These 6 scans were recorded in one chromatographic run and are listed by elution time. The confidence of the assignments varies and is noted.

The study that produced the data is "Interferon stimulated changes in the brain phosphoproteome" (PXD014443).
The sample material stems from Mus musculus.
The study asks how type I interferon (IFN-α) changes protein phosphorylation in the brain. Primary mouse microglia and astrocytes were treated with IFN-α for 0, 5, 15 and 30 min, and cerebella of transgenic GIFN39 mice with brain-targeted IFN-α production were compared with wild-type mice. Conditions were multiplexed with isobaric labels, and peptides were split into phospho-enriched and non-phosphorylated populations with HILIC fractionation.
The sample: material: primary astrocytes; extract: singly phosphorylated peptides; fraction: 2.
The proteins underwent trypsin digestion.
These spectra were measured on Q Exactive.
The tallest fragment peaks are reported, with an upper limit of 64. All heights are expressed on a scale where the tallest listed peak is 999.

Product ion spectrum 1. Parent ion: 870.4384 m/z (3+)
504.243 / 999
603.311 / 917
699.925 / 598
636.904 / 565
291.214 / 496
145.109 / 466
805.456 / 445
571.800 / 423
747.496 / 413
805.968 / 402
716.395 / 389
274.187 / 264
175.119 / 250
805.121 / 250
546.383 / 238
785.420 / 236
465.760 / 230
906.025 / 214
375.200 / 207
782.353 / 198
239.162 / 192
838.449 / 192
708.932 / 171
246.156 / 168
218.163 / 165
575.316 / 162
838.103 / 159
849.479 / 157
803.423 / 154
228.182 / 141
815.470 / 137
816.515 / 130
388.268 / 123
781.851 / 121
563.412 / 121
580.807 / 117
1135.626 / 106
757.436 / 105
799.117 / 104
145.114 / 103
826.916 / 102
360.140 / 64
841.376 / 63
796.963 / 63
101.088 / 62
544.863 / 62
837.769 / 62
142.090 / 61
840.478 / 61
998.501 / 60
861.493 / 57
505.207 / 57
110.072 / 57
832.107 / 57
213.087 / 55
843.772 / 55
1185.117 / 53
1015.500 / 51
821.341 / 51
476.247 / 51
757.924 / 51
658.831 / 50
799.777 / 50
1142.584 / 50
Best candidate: [iTRAQ4plex]-TEEVLSPDGS[Phospho]PSK[iTRAQ4plex]S[Phospho]PSK[iTRAQ4plex]K[iTRAQ4plex]
Confidence: 0.50
Lower-ranked matches: [iTRAQ4plex]-TEEVLS[Phospho]PDGSPSK[iTRAQ4plex]S[Phospho]PSK[iTRAQ4plex]K[iTRAQ4plex] 0.45
Annotation, assuming the first:
  504.243 b3+
  603.311 b4+
  636.904 y8-H3PO4++
  291.214 y1+
  145.109 whole tag
  747.496 y4+
  716.395 b5+
  274.187 y1-NH3+
  546.383 y2-NH3+
  785.420 b6-H2O+
  375.200 b2+
  246.156 b1+
  218.163 a1+
  575.316 a4+
  838.103 precursor-H3PO4+++ isotope
  803.423 b6+
  816.515 y5-H3PO4+
  563.412 y2+
  544.863 y6-H3PO4++
  837.769 precursor-H3PO4+++
  213.087 int(PD)
  1015.500 b8+
  476.247 a3+

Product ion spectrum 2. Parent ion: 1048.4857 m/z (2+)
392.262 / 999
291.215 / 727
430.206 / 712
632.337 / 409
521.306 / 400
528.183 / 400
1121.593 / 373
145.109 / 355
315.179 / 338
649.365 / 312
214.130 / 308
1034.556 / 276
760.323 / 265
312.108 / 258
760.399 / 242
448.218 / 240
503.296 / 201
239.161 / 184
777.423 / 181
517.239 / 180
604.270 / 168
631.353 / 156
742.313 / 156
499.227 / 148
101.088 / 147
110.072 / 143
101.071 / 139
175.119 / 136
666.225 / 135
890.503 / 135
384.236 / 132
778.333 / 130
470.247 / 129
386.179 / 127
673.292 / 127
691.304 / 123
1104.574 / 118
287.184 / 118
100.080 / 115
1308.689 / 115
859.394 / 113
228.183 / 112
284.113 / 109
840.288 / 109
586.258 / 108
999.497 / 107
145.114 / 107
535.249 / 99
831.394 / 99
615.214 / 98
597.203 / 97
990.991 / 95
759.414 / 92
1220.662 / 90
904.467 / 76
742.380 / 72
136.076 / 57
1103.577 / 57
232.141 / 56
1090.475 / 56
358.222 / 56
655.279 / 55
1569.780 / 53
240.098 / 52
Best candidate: [iTRAQ4plex]-S[Phospho]TDSSSSVSGSLQQETK[iTRAQ4plex]
Confidence: 0.65
Lower-ranked matches: [iTRAQ4plex]-ST[Phospho]DSSSSVSGSLQQETK[iTRAQ4plex] 0.35
Annotation, assuming the first:
  392.262 y2+
  291.215 y1+
  430.206 b3-H3PO4+
  632.337 y4-NH3+
  521.306 y3+
  528.183 b3+
  1121.593 y9+
  145.109 whole tag
  315.179 b2-H3PO4+
  649.365 y4+
  1034.556 y8+
  312.108 b1+
  760.399 y5-NH3+
  503.296 y3-H2O+
  777.423 y5+
  517.239 b4-H3PO4+
  604.270 b5-H3PO4+
  631.353 y4-H2O+
  101.071 immonium Q
  890.503 y6+
  778.333 b7-H3PO4+
  691.304 b6-H3PO4+
  1104.574 y9-NH3+
  284.113 a1+
  999.497 precursor-H3PO4++
  615.214 b4+
  597.203 b4-H2O+
  759.414 y5-H2O+
  1220.662 y10+
  1103.577 y9-H2O+

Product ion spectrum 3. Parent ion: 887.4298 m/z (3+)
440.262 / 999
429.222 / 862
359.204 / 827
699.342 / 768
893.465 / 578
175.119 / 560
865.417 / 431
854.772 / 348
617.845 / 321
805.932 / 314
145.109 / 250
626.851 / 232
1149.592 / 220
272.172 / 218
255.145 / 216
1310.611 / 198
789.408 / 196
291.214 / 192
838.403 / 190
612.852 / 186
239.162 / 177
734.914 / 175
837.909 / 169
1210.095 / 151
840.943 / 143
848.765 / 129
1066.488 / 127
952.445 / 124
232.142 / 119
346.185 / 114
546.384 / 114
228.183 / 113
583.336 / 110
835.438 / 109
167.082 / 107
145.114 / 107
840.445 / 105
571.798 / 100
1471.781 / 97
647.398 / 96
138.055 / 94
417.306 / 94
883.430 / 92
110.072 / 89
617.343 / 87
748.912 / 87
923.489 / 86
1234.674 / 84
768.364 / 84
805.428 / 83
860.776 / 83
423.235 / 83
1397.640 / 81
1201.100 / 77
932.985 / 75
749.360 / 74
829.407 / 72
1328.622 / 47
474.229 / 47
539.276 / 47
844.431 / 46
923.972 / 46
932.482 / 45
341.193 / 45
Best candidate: [iTRAQ4plex]-K[iTRAQ4plex]TEMDK[iTRAQ4plex]SPFNSPS[Phospho]PQDSPR
Confidence: 0.60
Lower-ranked matches: [iTRAQ4plex]-K[iTRAQ4plex]TEMDK[iTRAQ4plex]SPFNS[Phospho]PSPQDSPR 0.40
Annotation, assuming the first:
  359.204 y3+
  699.342 y6+
  893.465 b5+
  175.119 y1+
  865.417 y8-H3PO4+
  854.772 precursor-H3PO4+++
  617.845 b7-H2O++
  805.932 b10++
  145.109 whole tag
  626.851 b7++
  272.172 y2+
  255.145 y2-NH3+
  1310.611 y12-H3PO4+
  840.943 b11-NH3++
  1066.488 y10-H3PO4+
  952.445 y9-H3PO4+
  583.336 b6++
  840.445 b11-H2O++
  647.398 b3+
  417.306 b1+
  748.912 b9++
  1234.674 b7-H2O+
  768.364 y7-H3PO4+
  1397.640 y13-H3PO4+
  932.985 b13-H3PO4++ isotope
  474.229 y4+
  932.482 b13-H3PO4++
  341.193 y3-H2O+

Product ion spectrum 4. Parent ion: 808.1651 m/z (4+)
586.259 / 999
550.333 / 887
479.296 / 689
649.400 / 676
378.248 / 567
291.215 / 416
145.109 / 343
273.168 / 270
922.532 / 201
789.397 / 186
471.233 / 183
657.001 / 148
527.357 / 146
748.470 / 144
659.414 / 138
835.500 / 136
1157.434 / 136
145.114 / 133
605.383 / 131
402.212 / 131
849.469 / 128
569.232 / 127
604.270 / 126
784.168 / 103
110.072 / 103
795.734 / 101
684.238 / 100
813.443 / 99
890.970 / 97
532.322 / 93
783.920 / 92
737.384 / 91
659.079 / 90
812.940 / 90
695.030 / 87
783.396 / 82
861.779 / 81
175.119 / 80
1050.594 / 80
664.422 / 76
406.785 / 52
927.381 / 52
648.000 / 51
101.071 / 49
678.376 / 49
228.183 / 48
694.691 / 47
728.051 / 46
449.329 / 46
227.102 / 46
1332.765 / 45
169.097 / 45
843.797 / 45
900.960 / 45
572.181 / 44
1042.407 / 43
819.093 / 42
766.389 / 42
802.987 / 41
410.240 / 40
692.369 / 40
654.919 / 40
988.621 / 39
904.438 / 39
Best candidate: [iTRAQ4plex]-QES[Phospho]DPEDDDVK[iTRAQ4plex]K[iTRAQ4plex]PALQSSVVATSK[iTRAQ4plex]
Confidence: 0.99
Annotation:
  586.259 b4-H3PO4+
  550.333 y4+
  479.296 y3+
  649.400 y5+
  378.248 y2+
  291.215 y1+
  145.109 whole tag
  273.168 b1+
  922.532 y8+
  471.233 b3-H3PO4+
  748.470 y6+
  659.414 y15+++ isotope
  835.500 y7+
  1157.434 b9-H3PO4+
  402.212 b2+
  849.469 y20+++
  684.238 b4+
  532.322 y4-H2O+
  659.079 y15+++
  1050.594 y9+
  927.381 b7-H3PO4+
  101.071 immonium Q
  227.102 int(PE)
  169.097 int(PA)
  900.960 b12-H3PO4++
  572.181 int(PEDDD)
  1042.407 b8-H3PO4+
  410.240 int(PALQ)

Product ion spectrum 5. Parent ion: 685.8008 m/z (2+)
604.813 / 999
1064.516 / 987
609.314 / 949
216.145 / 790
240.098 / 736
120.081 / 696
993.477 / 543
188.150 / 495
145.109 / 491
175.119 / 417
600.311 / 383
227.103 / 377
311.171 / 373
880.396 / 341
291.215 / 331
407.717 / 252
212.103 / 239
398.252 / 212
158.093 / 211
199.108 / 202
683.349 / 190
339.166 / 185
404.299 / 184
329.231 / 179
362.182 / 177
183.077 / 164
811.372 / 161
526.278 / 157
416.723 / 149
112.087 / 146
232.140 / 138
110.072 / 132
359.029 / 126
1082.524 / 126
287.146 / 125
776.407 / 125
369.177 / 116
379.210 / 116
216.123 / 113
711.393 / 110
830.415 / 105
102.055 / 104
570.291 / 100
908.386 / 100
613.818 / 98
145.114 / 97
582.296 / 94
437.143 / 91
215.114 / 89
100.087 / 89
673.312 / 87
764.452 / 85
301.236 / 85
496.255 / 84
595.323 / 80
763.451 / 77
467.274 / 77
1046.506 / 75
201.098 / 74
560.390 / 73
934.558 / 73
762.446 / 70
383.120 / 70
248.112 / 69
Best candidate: [iTRAQ4plex]-AIS[Phospho]SDM[Oxidation]FFGR
Confidence: 0.85
Lower-ranked matches: [iTRAQ4plex]-AISS[Phospho]DM[Oxidation]FFGR 0.10
Annotation, assuming the first:
  609.314 y5-CH4SO+
  216.145 b1+
  120.081 immonium F
  188.150 a1+
  145.109 whole tag
  175.119 y1+
  600.311 b5-H3PO4+
  398.252 b3-H3PO4+
  158.093 y1-NH3+
  329.231 b2+
  362.182 y3-NH3+
  811.372 y7-CH4SO+
  526.278 y4+
  112.087 immonium R-NH3
  232.140 y2+
  379.210 y3+
  215.114 y2-NH3+
  673.312 y5+
  301.236 a2+

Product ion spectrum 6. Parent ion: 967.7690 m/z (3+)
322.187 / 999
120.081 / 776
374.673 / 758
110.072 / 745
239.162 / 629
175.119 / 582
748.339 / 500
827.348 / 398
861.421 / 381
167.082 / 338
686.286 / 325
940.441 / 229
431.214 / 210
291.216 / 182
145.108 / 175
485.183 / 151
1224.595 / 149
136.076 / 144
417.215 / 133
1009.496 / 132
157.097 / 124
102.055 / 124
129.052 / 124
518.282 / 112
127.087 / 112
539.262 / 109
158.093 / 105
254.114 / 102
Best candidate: [iTRAQ4plex]-TYHSDIFS[Phospho]ISSESPSVISSESDFR
Confidence: 0.45
Lower-ranked matches: [iTRAQ4plex]-TYHSDIFSISSES[Phospho]PSVISSESDFR 0.20; [iTRAQ4plex]-TYHSDIFSISSESPS[Phospho]VISSESDFR 0.10; [iTRAQ4plex]-TYHSDIFSISS[Phospho]ESPSVISSESDFR 0.10
Annotation, assuming the first:
  322.187 y2+
  120.081 immonium F
  374.673 b5++
  110.072 immonium H
  175.119 y1+
  748.339 b5+
  827.348 y7+
  861.421 b6+
  940.441 y8+
  431.214 b6++
  145.108 whole tag
  136.076 immonium Y
  102.055 immonium E
  518.282 a3+
  539.262 b8-H3PO4++
  158.093 y1-NH3+
  254.114 y4-NH3++